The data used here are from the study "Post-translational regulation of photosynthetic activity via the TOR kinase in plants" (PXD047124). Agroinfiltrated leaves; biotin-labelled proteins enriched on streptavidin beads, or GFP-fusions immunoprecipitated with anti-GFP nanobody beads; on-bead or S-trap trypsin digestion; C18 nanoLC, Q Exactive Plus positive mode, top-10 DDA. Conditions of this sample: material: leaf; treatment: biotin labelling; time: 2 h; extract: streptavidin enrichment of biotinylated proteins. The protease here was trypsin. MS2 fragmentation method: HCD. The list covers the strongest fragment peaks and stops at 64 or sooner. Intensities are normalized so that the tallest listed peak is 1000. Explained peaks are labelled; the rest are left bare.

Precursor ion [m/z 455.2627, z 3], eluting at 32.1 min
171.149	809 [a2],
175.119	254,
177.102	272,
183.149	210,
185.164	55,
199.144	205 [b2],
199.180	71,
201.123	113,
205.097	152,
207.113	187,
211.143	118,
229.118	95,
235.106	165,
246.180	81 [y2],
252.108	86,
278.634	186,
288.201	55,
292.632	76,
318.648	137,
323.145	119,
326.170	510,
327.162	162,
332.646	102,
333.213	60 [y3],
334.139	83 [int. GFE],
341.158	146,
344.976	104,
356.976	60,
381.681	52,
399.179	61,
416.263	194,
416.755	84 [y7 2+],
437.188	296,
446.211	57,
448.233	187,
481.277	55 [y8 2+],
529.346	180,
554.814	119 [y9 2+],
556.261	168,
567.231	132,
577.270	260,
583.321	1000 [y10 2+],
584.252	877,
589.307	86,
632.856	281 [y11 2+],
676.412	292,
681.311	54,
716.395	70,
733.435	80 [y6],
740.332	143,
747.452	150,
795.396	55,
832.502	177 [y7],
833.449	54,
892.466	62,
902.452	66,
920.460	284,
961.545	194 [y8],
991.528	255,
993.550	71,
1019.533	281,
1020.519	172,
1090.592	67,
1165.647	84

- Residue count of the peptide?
  Residues: 12.

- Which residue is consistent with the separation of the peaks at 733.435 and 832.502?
  A residue mass of 99.068, that of valine (V), matches the observed gap of 99.067.

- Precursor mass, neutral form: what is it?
  1362.766 Da, obtained as 3 × (m/z − 1.00728).

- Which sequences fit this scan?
  VVGFEVRPFSVK - firm

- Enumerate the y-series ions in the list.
  y2, y3, y6, y7, y8, y9, y10 and y11.

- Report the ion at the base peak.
  Assignment for m/z 583.321: y10 2+, i.e. the last 10 residues (GFEVRPFSVK), charge 2+.

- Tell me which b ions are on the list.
  b2.